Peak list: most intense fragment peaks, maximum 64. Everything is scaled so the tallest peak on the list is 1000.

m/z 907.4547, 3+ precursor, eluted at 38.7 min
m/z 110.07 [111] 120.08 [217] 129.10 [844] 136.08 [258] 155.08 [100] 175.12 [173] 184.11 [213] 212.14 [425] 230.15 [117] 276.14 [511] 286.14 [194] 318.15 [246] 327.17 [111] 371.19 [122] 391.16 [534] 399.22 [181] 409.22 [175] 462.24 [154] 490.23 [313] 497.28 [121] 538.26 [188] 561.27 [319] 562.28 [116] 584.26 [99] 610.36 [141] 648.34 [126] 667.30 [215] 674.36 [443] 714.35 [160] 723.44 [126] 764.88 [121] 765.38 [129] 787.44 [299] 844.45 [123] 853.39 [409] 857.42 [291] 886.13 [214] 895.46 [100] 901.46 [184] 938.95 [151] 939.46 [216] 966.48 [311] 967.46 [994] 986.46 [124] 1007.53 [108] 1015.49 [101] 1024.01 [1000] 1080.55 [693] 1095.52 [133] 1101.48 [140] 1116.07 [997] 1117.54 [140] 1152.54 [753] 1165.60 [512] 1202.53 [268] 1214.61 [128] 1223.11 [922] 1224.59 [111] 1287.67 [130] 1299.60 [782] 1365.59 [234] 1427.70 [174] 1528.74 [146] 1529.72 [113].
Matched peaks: y1 (175.12), y3 (409.22), y4 (538.26), y5 (667.30), y6 (853.39), y7 (966.48), y8 (1095.52), y9 (1152.54), y10 (1299.60), y11 (1427.70), y11++ (714.35), y12 (1528.74), y12++ (764.88), y14++ (857.42), y15++ (938.95), y16++ (967.46), y17++ (1024.01), y18++ (1080.55), y19++ (1116.07), y20++ (1165.60), y21++ (1223.11), b2 (276.14), b3 (391.16), b4 (490.23), b5 (561.27), b6 (674.36), b7 (787.44), b8 (844.45), b9 (1007.53), y17-NH3++ (1015.49), y21-NH3++ (1214.61), b2-CH4SO (212.14), b3-CH4SO (327.17), b5-CH4SO (497.28), b6-CH4SO (610.36), b7-CH4SO (723.44), p-CH4SO+++ (886.13), p-H2O+++ (901.46), internal TK (230.15), internal DVA (286.14), internal DVAI (399.22), F immonium (120.08), Y immonium (136.08), y12++ M+1 (765.38), y15++ M+1 (939.46)
Candidates: {"M[Oxidation]KDVAIIGYGQTKFGELWEESFR": 0.99}
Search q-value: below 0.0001; Protein match: Acetyl-CoA C-acetyltransferase (MMP1212, Q6LXY2)

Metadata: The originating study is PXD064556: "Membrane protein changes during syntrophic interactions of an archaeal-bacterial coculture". The study's record names Nitratidesulfovibrio vulgaris str. Hildenborough and Methanococcus maripaludis S2. Sample conditions: treatment: monoculture; material: whole cells; medium: CCMA medium, anaerobic, 37 °C; time: stationary phase. Proteins were digested with trypsin. How were the spectra acquired? On Orbitrap Exploris 480, using HCD.